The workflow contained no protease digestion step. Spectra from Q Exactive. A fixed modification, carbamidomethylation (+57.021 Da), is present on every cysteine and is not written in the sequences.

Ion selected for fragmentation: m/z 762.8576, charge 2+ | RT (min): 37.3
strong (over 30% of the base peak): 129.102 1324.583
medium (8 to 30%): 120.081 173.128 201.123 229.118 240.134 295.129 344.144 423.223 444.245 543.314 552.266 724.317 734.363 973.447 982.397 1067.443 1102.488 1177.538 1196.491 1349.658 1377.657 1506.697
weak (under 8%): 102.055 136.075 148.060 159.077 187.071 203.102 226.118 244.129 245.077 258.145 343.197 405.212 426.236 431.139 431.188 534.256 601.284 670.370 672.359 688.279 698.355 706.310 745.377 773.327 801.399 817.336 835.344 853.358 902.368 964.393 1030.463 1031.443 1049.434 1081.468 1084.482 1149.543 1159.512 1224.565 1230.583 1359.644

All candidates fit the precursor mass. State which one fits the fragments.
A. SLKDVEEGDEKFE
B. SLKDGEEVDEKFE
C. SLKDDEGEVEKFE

Option A, SLKDVEEGDEKFE.

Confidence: near certain
Matched peaks:
mz,ion
148.060,y1
295.129,y2
423.223,y3
552.266,y4
724.317,y6
853.358,y7
982.397,y8
1081.468,y9
1196.491,y10
1324.583,y11
201.123,b2
444.245,b4
543.314,b5
672.359,b6
801.399,b7
973.447,b9
1102.488,b10
1230.583,b11
1377.657,b12
405.212,y3-H2O
534.256,y4-H2O
706.310,y6-H2O
835.344,y7-H2O
964.393,y8-H2O
426.236,b4-H2O
1084.482,b10-H2O
1359.644,b12-H2O
173.128,a2
1349.658,a12
159.077,int EG-CO
187.071,int EG
229.118,int VE
240.134,int EK-H2O
244.129,int KD
245.077,int DE
258.145,int EK
343.197,int KDV
344.144,int DVE
431.139,int EEGD
102.055,E immonium
120.081,F immonium